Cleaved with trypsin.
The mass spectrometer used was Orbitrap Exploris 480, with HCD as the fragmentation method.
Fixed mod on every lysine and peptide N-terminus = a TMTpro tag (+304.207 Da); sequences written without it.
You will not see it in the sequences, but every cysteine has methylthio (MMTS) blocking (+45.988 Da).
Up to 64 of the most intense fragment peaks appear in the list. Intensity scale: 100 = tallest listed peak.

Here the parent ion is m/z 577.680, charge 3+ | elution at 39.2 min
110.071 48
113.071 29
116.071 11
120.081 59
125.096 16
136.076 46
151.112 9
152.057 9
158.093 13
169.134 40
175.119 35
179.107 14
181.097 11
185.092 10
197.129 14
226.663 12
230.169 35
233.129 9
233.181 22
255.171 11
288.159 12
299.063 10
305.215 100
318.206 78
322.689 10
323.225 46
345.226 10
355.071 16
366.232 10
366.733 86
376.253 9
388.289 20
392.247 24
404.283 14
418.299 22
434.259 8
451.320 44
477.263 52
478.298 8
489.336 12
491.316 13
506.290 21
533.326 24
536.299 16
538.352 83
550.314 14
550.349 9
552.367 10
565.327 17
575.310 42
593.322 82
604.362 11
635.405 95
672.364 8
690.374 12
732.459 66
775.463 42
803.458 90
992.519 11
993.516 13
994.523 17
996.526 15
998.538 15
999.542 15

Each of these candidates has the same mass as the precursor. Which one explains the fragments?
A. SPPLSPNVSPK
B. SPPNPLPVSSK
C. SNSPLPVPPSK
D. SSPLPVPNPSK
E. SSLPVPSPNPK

Final answer: C, SNSPLPVPPSK. Matched b and y ions per candidate: 4 for A, 3 for B, 11 for C, 5 for D and 2 for E.

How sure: very strong
Explained peaks:
305.215  whole tag
635.405  y3
803.458  b5
366.733  y4^2
538.352  y2
593.322  b3
318.206  y3^2
732.459  y4
451.320  y1
575.310  b3-H2O
775.463  a5
169.134  int. PV-CO
392.247  b1
506.290  b2
565.327  a3
197.129  int. PV
690.374  b4
185.092  int. SP
672.364  b4-H2O
478.298  a2